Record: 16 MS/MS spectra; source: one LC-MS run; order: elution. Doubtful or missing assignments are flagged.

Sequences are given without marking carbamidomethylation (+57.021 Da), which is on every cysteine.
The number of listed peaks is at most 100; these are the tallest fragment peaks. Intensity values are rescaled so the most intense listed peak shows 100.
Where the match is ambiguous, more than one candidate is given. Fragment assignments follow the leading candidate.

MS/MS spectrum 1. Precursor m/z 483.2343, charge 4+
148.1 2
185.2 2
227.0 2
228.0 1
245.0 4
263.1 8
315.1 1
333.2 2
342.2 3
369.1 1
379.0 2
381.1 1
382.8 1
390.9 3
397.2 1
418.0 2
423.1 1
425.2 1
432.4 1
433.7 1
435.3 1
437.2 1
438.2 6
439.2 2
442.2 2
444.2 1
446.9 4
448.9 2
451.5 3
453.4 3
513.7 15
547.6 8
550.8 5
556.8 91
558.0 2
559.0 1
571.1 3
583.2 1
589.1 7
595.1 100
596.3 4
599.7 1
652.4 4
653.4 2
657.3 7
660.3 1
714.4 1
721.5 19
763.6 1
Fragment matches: y1 +E (148.1), y2 +D (263.1), b13 2+ (721.5), b15 3+ +PE (556.8), b16 3+ +D (595.1), y2-H2O (245.0), b9 2+ or b14 3+ (513.7)
Assignment: IKKNSARQVN[Deamidated]GDEPEDE
Conf.: uncertain
Also possible: IKKN[Deamidated]SARQVNGDEPEDE (outside chance); IKKNSARQ[Deamidated]VNGDEPEDE (outside chance)

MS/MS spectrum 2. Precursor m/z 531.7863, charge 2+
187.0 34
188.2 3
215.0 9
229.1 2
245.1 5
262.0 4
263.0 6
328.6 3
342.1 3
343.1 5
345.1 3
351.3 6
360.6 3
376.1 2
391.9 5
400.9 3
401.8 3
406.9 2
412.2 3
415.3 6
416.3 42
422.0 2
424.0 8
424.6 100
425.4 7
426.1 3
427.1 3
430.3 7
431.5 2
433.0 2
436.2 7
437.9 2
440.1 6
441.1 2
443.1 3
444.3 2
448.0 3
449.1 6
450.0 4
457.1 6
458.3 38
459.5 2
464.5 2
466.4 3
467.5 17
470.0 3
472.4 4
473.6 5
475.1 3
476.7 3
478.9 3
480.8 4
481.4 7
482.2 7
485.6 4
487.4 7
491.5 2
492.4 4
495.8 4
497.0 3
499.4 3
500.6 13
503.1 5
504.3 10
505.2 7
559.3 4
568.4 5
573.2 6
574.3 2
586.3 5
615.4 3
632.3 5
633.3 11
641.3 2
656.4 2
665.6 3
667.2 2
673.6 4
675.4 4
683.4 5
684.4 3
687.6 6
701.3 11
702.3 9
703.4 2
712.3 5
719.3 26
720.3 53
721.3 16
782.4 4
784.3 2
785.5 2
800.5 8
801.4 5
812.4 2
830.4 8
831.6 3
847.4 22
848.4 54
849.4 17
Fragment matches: y3 +LN[Deamidated]E (376.1), y4 +K (504.3), y5 +E (633.3), y6 +S (720.3), y7 +K (848.4), y7 2+ (424.6), b2 +TI (215.0), b3 +K (343.1), b4 +S (430.3), b5 +E (559.3), b7 +KL (800.5), b8 2+ +N[Deamidated] (458.3), y2-H2O (245.1), y7-H2O (830.4), b4-H2O (412.2), b7-H2O (782.4), a2 (187.0), b4 13C (431.5), y6 13C (721.3), b7 13C (801.4), y7-H2O 13C (831.6), y7 13C (849.4)
Assignment: TIKSEKLN[Deamidated]E
Conf.: secure
Species: Schizosaccharomyces pombe; Order taken from the database: T1-I2

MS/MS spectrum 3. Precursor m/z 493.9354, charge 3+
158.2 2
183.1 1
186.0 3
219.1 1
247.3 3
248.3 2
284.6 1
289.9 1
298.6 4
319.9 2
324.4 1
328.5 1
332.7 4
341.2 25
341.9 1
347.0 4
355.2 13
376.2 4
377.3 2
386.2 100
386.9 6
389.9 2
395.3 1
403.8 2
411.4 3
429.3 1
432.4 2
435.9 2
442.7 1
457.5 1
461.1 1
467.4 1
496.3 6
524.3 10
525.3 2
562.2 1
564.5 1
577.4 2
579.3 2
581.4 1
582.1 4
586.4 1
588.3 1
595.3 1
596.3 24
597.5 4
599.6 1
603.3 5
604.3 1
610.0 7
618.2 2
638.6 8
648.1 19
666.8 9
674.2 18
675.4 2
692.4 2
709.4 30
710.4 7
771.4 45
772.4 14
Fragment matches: y5 (603.3), y7 +PA (771.4), y7 2+ (386.2), y12 2+ (648.1), b2 +NA (186.0), b5 +PKN (525.3), b6 +A (596.3), b6 2+ (298.6), b7 +L (709.4), b7 2+ (355.2), b11 2+ (582.1), b12 2+ +I (638.6), a2 (158.2), b6 13C (597.5), y5 13C (604.3), b7 13C (710.4), y7 13C (772.4)
Assignment: NAPKNALPAERIAD
Conf.: secure
Species: Schizosaccharomyces pombe; Order taken from the database: N1-A2, P3-N5, P8-A9, E10-R11, A13-D14

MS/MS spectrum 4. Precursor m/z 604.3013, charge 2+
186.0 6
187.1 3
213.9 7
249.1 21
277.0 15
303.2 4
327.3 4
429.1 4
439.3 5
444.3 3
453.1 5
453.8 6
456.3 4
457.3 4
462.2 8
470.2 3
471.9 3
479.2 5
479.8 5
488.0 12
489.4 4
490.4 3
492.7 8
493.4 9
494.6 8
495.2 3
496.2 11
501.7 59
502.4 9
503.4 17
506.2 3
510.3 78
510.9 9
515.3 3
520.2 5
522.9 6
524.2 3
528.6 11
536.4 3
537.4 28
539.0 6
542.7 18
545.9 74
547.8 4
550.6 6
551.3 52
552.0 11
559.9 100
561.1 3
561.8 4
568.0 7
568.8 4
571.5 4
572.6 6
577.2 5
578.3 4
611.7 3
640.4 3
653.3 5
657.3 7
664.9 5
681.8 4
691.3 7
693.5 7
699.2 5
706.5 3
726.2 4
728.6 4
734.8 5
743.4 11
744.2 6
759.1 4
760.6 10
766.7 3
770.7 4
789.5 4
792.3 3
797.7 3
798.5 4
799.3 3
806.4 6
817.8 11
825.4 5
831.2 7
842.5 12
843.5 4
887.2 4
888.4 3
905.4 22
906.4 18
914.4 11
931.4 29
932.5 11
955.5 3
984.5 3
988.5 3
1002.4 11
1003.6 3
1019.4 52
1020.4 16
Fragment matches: y3 +NVA (303.2), y9 (931.4), b2 +LY (277.0), b4 +GK (462.2), b6 +ND (691.3), b7 +D (806.4), b8 +V (905.4), b9 +N (1019.4), b9 2+ (510.3), b10 2+ +V (559.9), y9-NH3 (914.4), b4-H2O (444.3), b9-NH3 (1002.4), a2 (249.1), y9 13C (932.5), b9-NH3 13C (1003.6), b9 13C (1020.4)
Assignment: LYGKNDDVNVA
Conf.: secure
Species: Schizosaccharomyces pombe; Order taken from the database: L1-Y2, G3-K4, N5-D6

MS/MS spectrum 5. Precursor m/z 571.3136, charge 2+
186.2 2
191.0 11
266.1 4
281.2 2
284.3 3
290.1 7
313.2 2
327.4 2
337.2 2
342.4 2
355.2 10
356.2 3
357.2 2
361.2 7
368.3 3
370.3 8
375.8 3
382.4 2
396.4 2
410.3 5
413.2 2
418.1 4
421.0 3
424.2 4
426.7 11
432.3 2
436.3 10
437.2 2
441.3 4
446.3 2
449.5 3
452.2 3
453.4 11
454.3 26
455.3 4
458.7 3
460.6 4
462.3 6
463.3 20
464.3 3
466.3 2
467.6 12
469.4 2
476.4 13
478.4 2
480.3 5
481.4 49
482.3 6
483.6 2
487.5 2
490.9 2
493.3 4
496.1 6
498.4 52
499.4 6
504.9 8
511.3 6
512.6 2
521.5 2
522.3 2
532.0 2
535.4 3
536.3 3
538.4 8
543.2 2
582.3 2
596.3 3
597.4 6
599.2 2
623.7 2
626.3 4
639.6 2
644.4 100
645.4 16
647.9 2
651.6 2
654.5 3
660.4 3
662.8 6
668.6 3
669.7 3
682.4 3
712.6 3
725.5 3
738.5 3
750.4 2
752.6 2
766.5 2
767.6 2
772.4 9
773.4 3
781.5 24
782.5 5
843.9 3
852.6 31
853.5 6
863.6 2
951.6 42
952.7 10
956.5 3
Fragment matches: y2 +GD (191.0), y3 +V (290.1), y4 +A (361.2), y7 +PSV (644.4), y8 +Q (772.4), y10 +LA (956.5), b4 (370.3), b5 +Q (498.4), b7 +PS (682.4), b8 +V (781.5), b9 +A (852.6), b9 2+ (426.7), b10 +V (951.6), b10 2+ (476.4), b11 2+ +G (504.9), b3-H2O (281.2), b5-H2O (480.3), b5-NH3 (481.4), b5-NH3 13C (482.3), b5 13C (499.4), y7 13C (645.4), y8 13C (773.4), b8 13C (782.5), b9 13C (853.5), b10 13C (952.7)
Assignment: GKLAQPSVAVGD
Conf.: secure
Species: Schizosaccharomyces pombe; Order taken from the database: G1-K2, L3-A4, P6-S7

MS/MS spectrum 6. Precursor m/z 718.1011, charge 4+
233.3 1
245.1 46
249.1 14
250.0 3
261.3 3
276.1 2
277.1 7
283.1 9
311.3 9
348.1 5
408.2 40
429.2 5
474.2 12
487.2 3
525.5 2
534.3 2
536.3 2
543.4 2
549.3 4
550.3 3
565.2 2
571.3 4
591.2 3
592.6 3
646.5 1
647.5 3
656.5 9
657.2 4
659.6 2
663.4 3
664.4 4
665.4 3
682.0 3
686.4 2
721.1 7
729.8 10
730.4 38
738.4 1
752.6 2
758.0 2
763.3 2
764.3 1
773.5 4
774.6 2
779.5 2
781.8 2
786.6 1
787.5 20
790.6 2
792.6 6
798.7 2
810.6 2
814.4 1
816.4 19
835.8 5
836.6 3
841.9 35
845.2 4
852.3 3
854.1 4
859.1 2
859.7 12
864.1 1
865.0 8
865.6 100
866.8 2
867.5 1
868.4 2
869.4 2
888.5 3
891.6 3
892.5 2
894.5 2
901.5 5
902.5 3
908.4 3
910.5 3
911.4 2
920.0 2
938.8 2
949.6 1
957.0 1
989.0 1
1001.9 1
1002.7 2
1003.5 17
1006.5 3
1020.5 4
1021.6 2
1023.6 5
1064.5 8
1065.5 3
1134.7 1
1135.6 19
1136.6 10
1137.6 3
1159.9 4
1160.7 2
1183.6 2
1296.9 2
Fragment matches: y2 +KE (276.1), y5 +ASD (549.3), y6 +D (664.4), y8 +KV (891.6), y9 +D (1006.5), y13 2+ (729.8), y14 2+ +D (787.5), y16 2+ +LD (901.5), y22 3+ (841.9), b2 +[Delta:H(2)C(2)]-SY (277.1), b3 +A (348.1), b23 3+ (865.6), a2 (249.1), y8 13C (892.5)
Assignment: [Delta:H(2)C(2)]-SYAYSLRNSLDDPNLKDKVDASDKE
Conf.: favoured

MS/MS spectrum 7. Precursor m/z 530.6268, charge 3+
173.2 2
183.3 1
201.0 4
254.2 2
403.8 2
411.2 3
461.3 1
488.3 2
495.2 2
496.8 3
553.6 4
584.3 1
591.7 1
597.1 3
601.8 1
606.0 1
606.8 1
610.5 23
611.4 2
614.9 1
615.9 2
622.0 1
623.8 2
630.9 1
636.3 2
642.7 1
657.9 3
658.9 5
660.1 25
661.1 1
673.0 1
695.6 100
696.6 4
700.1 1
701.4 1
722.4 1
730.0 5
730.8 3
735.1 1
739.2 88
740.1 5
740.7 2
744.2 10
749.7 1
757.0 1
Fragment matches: y8 2+ (496.8), y9 2+ +L (553.6), y10 2+ +N (610.5), y11 2+ +V (660.1), y12 2+ +A (695.6), y13 2+ +S (739.2), b2 +IS (201.0), y13-H2O 2+ (730.0), b3-H2O (254.2), a2 (173.2)
Assignment: ISAVNLADLNKRFE
Conf.: secure
Species: Schizosaccharomyces pombe; Order taken from the database: A7-E14

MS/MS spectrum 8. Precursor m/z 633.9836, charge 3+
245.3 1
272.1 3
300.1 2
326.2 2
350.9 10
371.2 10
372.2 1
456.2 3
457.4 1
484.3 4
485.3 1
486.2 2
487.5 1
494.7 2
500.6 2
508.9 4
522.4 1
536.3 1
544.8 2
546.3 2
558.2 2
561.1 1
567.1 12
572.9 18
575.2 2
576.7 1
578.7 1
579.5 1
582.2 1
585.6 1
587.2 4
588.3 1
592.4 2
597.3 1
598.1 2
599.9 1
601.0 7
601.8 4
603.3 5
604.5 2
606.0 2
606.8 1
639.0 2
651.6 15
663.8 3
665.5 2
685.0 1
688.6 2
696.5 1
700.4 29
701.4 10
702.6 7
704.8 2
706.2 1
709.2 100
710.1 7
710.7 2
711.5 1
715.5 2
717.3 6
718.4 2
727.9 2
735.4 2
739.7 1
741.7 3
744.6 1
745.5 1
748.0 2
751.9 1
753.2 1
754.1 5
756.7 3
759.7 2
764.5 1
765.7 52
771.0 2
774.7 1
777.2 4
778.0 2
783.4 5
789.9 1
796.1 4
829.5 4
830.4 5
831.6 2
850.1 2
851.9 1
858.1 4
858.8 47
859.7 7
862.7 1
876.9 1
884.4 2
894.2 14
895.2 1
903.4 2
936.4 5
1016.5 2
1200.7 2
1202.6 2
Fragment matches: y5 (603.3), y6 +P (700.4), y6 2+ (350.9), y7 +E (829.5), y9 2+ +CV (544.8), y11 2+ +GR (651.6), y12 2+ +N[Deamidated] (709.2), y13 2+ +L (765.7), y14 2+ +W (858.8), y14 3+ (572.9), y15 2+ +A (894.2), b3 +IAW (371.2), b4 +L (484.3), b10 (1200.7), b10 2+ (601.0), b3 13C (372.2), b4 13C (485.3), y5 13C (604.5), y6 13C (701.4)
Assignment: IAWLN[Deamidated]GRCVEPGIERE
Conf.: probable
Species: Schizosaccharomyces pombe; Order taken from the database: G6-R7, C8-V9, G12-E16

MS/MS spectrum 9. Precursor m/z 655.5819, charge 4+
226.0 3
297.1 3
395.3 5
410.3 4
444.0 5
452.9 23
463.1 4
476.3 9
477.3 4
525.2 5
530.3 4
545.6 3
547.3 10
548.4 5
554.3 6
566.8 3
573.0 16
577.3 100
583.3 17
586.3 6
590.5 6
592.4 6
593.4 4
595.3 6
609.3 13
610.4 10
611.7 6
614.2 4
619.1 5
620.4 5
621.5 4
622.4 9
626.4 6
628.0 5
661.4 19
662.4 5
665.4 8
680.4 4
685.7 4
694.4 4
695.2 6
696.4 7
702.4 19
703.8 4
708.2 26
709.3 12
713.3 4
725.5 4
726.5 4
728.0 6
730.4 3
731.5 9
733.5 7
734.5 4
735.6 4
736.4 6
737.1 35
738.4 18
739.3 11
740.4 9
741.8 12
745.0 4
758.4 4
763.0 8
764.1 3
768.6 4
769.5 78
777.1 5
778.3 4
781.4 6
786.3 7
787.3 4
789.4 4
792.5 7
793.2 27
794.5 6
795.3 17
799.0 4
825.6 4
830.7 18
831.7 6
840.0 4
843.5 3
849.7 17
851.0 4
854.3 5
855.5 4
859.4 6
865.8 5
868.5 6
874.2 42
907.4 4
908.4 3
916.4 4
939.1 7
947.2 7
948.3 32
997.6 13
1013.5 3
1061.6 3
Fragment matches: y4 (476.3), y5 +A (547.3), y6 +N (661.4), y7 +K (789.4), y8 2+ +D (452.9), y13 2+ (738.4), y14 2+ +I (795.3), y15 2+ +A (830.7), y16 2+ +S (874.2), y16 3+ (583.3), y20 3+ (737.1), y21 3+ +P (769.5), b11 2+ (573.0), b6-H2O (609.3), b16-H2O 2+ (849.7), y6 13C (662.4)
Assignment: QDAPSQVFSAISKQLN[Deamidated]DKNATARE
Conf.: favoured
Also possible: QDAPSQVFSAISKQ[Deamidated]LNDKNATARE (outside chance)
Species: Schizosaccharomyces pombe

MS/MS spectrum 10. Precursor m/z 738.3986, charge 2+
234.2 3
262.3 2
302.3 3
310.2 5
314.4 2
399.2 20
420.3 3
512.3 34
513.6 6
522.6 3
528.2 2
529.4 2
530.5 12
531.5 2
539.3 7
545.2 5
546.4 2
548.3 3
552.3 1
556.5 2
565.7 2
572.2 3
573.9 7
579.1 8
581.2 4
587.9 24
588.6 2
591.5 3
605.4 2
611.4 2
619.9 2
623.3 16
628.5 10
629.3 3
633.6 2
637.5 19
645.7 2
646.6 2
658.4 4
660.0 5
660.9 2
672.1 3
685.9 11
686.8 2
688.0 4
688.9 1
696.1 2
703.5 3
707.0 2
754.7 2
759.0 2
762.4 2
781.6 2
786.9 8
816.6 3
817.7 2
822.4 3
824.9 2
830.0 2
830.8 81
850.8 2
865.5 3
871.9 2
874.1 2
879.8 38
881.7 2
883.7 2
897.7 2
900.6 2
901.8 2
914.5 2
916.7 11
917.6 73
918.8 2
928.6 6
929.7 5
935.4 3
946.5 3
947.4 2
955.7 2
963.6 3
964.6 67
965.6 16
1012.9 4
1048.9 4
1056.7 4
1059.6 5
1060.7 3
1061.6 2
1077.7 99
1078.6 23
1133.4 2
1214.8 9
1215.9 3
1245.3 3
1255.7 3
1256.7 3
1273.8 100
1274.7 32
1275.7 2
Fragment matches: y3 +VPS (302.3), y4 +P (399.2), y5 +L (512.3), y9 (928.6), y10 +K (1056.7), y12 +GT (1214.8), b4 (420.3), b5 +K (548.3), b6 +G (605.4), b8 +PY (865.5), b9 +V (964.6), b10 +L (1077.7), b11 2+ +P (587.9), b12 +V (1273.8), b12 2+ (637.5), b13 2+ +P (685.9), b9-H2O (946.5), b10-H2O (1059.6), b12-H2O (1255.7), b12-H2O 2+ (628.5), a2 (234.2), b10-H2O 2+ or b5-H2O (530.5), b9 13C (965.6), b10 13C (1078.6), y12 13C (1215.9), b12 13C (1274.7)
Assignment: NFGTKGPYVLPVPS
Conf.: secure
Species: Schizosaccharomyces pombe; Order taken from the database: N1-F2, G3-T4, P7-Y8

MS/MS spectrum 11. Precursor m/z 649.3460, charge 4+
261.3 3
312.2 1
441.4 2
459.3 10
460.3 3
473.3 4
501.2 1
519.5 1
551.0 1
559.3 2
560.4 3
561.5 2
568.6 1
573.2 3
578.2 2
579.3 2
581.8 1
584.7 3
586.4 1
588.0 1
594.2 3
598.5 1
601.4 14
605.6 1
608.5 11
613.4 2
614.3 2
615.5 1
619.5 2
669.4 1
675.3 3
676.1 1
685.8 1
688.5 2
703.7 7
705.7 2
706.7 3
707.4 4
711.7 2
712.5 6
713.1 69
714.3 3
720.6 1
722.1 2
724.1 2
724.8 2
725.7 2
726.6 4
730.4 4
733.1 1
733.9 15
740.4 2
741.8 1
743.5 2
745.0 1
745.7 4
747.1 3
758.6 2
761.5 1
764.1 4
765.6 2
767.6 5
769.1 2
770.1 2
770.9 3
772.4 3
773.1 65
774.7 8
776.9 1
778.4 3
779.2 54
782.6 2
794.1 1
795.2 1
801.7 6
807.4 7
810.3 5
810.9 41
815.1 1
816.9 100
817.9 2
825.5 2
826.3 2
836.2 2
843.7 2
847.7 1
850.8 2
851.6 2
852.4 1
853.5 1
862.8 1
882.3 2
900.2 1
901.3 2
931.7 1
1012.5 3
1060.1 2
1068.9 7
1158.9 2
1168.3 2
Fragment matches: y2 +IE (261.3), y4 +PT (459.3), b4 (473.3), b11 2+ (705.7), b18 3+ (713.1), b21 3+ +PTI (816.9), b20 3+ or y14 2+ (779.2), y4 13C (460.3)
Assignment: TQKDIKHWPFKVIDNN[Deamidated]GIPTIE
Conf.: uncertain
Also possible: TQKDIKHWPFKVIDN[Deamidated]NGIPTIE (outside chance)
Species: Schizosaccharomyces pombe

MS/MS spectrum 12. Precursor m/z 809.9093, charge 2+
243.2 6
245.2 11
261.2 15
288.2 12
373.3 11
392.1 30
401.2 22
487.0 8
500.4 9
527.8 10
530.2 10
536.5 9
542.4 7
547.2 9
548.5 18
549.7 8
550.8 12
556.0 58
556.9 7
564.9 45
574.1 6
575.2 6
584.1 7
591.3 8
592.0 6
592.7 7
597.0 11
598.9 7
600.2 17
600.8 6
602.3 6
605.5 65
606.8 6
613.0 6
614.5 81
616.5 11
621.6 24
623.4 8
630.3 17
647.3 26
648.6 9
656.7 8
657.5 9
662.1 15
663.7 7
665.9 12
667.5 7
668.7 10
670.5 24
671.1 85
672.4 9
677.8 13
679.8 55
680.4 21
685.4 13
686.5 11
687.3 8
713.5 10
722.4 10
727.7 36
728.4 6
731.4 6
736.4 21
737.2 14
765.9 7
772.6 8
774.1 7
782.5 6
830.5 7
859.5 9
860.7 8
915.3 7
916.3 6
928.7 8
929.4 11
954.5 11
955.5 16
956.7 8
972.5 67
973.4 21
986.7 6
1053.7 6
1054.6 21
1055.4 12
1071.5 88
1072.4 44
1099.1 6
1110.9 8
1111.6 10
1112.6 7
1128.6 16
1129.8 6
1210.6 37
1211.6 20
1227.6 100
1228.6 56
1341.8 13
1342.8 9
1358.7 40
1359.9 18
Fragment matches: y2 +IE (261.2), y3 +M (392.1), y6 +VGV (647.3), b6 (685.4), b9 +SSI (972.5), b10 +V (1071.5), b11 +G (1128.6), b11 2+ (564.9), b12 +V (1227.6), b12 2+ (614.5), b13 +M (1358.7), b13 2+ (679.8), y2-H2O (243.2), b9-H2O (954.5), b12-NH3 (1210.6), b9 13C (973.4), b10 13C (1072.4), b11 13C (1129.8), b12-NH3 13C (1211.6), b12 13C (1228.6), b13 13C (1359.9)
Assignment: QIRN[Deamidated]GDSSIVGVMIE
Conf.: secure
Species: Schizosaccharomyces pombe; Order taken from the database: Q1-D6, S7-I9, I14-E15

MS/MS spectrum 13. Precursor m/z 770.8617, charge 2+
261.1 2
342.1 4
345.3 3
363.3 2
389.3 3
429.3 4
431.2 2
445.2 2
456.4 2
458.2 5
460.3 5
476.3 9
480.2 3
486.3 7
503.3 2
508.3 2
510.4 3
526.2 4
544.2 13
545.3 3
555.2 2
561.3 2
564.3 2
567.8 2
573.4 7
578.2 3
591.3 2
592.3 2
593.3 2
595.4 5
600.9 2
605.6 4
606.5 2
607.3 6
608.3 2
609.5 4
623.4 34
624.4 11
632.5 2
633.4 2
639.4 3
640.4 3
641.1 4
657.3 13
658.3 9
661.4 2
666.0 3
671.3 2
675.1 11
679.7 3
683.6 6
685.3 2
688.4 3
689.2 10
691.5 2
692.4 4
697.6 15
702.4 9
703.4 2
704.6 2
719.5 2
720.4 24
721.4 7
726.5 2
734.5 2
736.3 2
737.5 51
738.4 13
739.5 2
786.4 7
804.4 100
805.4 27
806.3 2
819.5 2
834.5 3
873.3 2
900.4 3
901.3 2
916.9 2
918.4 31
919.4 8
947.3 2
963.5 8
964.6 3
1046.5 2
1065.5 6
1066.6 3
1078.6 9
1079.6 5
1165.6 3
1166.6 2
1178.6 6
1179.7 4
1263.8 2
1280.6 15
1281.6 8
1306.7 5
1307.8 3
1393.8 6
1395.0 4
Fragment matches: y2 +LE (261.1), y5 +DSD (578.2), y7 +PE (804.4), y8 +N (918.4), y9 +F (1065.5), y10 +I (1178.6), y11 +K (1306.7), b3 +SFK (363.3), b4 +I (476.3), b5 +F (623.4), b6 +N (737.5), b7 +P (834.5), b8 +E (963.5), b9 +D (1078.6), b10 +S (1165.6), b11 +D (1280.6), b12 +L (1393.8), b12 2+ (697.6), y5-NH3 (561.3), y7-H2O (786.4), y8-H2O (900.4), b3-H2O (345.3), b4-H2O (458.2), b6-H2O (719.5), b6-NH3 (720.4), a5 (595.4), b5 13C (624.4), b6-NH3 13C (721.4), b6 13C (738.4), y7 13C (805.4), y8-H2O 13C (901.3), y8 13C (919.4), b8 13C (964.6), y9 13C (1066.6), b9 13C (1079.6), b10 13C (1166.6), y10 13C (1179.7), b11 13C (1281.6), y11 13C (1307.8), b12 13C (1395.0)
Assignment: SFKIFNPEDSDLE
Conf.: secure
Species: Schizosaccharomyces pombe; Order taken from the database: S1-F2

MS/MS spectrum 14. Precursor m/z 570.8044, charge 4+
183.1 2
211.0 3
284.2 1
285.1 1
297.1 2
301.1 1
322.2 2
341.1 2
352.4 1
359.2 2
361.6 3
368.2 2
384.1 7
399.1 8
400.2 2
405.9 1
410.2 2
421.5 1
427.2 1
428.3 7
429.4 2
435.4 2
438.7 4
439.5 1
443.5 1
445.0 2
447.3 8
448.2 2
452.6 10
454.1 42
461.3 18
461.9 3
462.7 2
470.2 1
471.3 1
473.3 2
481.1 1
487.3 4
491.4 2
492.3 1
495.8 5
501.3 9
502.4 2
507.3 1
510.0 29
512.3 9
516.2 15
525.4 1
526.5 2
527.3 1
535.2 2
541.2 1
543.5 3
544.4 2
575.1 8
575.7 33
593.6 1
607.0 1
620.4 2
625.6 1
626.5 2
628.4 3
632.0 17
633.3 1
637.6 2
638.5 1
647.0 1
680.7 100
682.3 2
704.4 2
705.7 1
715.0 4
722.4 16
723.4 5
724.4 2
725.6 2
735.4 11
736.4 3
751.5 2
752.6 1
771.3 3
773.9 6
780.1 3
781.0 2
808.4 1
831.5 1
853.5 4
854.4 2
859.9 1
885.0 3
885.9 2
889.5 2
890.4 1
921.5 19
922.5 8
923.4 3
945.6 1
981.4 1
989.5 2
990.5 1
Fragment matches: y4 (399.1), y5 +I (512.3), y7 +PL (722.4), y8 +M (853.5), y11 2+ +PAK (575.7), y12 2+ +L (632.0), y13 2+ +P (680.7), y13 3+ (454.1), y14 3+ +W (516.2), b7 (735.4), b8 +W (921.5), b8 2+ (461.3), b14 2+ (780.1), b16 2+ +PL (885.0), b9 2+ or y14-H2O 3+ (510.0), y4 13C (400.2), y7 13C (723.4), b7 13C (736.4), y8 13C (854.4), b8 13C (922.5)
Assignment: LHALQGDWPLPAKMPLIGGHE
Conf.: secure
Species: Schizosaccharomyces pombe; Order taken from the database: L1-D7, P11-K13, P15-L16, G18-E21

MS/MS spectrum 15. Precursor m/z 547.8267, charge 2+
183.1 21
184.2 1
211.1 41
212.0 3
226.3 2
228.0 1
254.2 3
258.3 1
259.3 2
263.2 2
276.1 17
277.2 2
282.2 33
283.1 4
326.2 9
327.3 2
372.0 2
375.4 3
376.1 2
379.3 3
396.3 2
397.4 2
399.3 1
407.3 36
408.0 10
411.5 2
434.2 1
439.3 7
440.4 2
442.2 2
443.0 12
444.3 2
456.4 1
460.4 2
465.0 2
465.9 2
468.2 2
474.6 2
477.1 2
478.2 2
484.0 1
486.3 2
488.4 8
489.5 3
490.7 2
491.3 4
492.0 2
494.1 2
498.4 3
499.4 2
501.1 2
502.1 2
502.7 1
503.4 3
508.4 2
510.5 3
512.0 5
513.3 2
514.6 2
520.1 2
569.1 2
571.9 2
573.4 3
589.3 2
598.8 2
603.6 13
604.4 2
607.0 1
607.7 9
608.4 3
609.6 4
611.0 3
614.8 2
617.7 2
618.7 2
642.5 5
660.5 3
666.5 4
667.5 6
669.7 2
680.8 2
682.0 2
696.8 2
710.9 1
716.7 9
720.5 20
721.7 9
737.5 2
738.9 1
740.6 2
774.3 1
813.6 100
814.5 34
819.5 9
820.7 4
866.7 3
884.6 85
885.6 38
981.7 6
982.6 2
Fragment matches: y2 +KE (276.1), y3 +V (375.4), y4 +L (488.4), y5 +D (603.6), y6 +I (716.7), y7 +P (813.6), y7 2+ (407.3), y8 +A (884.6), y8 2+ (443.0), b2 +[Delta:H(2)C(2)]-IA (211.1), b3 +A (282.2), b4 +P (379.3), b6 +ID (607.7), b7 +L (720.5), b8 +V (819.5), y8-H2O (866.7), a2 (183.1), a3 (254.2), y4 13C (489.5), y5 13C (604.4), b7 13C (721.7), y7 13C (814.5), y8 13C (885.6)
Assignment: [Delta:H(2)C(2)]-IAAPIDLVKE
Conf.: favoured

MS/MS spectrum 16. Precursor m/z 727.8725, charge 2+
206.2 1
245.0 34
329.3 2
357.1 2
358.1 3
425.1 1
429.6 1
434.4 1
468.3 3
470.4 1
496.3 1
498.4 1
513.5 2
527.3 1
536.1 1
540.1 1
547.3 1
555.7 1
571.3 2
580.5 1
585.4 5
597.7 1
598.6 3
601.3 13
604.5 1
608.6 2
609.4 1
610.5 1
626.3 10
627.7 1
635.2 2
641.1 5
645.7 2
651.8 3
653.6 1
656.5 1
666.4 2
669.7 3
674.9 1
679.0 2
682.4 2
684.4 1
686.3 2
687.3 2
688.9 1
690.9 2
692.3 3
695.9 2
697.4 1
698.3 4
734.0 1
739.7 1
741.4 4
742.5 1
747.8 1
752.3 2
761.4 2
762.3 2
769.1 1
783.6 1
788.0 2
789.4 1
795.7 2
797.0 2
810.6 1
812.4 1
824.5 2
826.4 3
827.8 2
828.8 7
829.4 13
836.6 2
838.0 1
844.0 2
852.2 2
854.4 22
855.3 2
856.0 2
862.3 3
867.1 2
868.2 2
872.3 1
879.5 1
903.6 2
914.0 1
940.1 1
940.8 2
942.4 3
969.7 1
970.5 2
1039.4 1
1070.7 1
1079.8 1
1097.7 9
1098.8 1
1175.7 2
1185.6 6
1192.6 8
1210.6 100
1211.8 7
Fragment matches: y2 +PE (245.0), y3 +L (358.1), y6 +N[Deamidated]GA (601.3), y8 +DL (829.4), y9 +I (942.4), y11 +DQ (1185.6), b6 (626.3), b7 +D (741.4), b8 +L (854.4), b11 +N[Deamidated]GA (1097.7), b12 +L (1210.6), y5-H2O (468.3), b12-H2O (1192.6), a8 (826.4), b7 13C (742.5), b8 13C (855.3), b11 13C (1098.8), b12 13C (1211.8)
Assignment: AVVDQIDLN[Deamidated]GALPE
Conf.: secure
Species: Schizosaccharomyces pombe; Order taken from the database: A1-V3, D4-Q5, N9-A11, P13-E14

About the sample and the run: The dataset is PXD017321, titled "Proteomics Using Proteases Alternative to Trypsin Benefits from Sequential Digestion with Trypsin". The material is from Schizosaccharomyces pombe OY26. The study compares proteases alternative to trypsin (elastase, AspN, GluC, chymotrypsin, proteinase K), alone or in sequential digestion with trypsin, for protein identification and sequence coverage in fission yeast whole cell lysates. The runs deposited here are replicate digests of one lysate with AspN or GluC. The sample: strain: oy26; material: whole cell lysate; extract: in-gel digest with GluC. The proteins underwent Glu-C digestion. Fragmentation was carried out by CID, with LTQ Orbitrap Elite as the instrument. Fragments were measured at unit resolution, so match them within 0.5 m/z.